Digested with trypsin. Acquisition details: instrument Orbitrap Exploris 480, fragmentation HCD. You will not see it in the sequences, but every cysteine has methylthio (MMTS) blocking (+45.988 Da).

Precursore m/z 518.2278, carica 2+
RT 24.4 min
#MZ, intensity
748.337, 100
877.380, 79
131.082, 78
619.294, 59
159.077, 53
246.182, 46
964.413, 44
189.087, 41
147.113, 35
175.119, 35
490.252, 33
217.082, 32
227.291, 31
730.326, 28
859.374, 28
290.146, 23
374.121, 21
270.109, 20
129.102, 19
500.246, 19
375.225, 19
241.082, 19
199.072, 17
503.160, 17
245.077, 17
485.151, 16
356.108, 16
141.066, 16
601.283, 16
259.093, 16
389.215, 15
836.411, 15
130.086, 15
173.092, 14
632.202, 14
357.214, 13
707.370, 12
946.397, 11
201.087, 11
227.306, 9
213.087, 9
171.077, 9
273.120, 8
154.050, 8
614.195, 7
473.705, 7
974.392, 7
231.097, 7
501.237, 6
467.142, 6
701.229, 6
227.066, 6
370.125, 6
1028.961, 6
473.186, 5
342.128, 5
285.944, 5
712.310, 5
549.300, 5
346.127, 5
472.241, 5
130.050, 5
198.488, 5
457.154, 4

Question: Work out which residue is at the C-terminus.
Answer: K (lysine).

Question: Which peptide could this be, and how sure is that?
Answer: ASEEEDEVK (99%)

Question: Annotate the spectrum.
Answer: 129.10 -> y1-H2O; 130.09 -> y1-NH3; 131.08 -> a2; 141.07 -> b2-H2O; 147.11 -> y1; 159.08 -> b2; 189.09 -> internal SE-CO; 199.07 -> internal SE-H2O; 217.08 -> internal SE; 227.07 -> internal ED-H2O; 231.10 -> internal EE-CO; 241.08 -> internal EE-H2O; 245.08 -> internal ED; 246.18 -> y2; 259.09 -> internal EE; 270.11 -> b3-H2O; 346.13 -> internal SEE; 356.11 -> internal EED-H2O; 357.21 -> y3-H2O; 374.12 -> internal EED; 375.23 -> y3; 472.24 -> y4-H2O; 473.19 -> internal EDEV; 473.71 -> y8-H2O(2+); 490.25 -> y4; 503.16 -> internal EEED; 601.28 -> y5-H2O; 619.29 -> y5; 730.33 -> y6-H2O; 748.34 -> y6; 859.37 -> y7-H2O; 877.38 -> y7; 946.40 -> y8-H2O; 964.41 -> y8

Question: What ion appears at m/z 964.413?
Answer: The peak at m/z 964.413 belongs to y8, i.e. the last 8 residues (SEEEDEVK), charge 1+.

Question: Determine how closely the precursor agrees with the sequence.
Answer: Against the calculated m/z of 518.2275, the error is +0.6 ppm.

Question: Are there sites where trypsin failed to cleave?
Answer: Zero missed sites.

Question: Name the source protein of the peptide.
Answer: DEAD-box ATP-dependent RNA helicase 7 (RH7, Q39189), residues 61 to 69 (other genes whose proteins hold it: 2).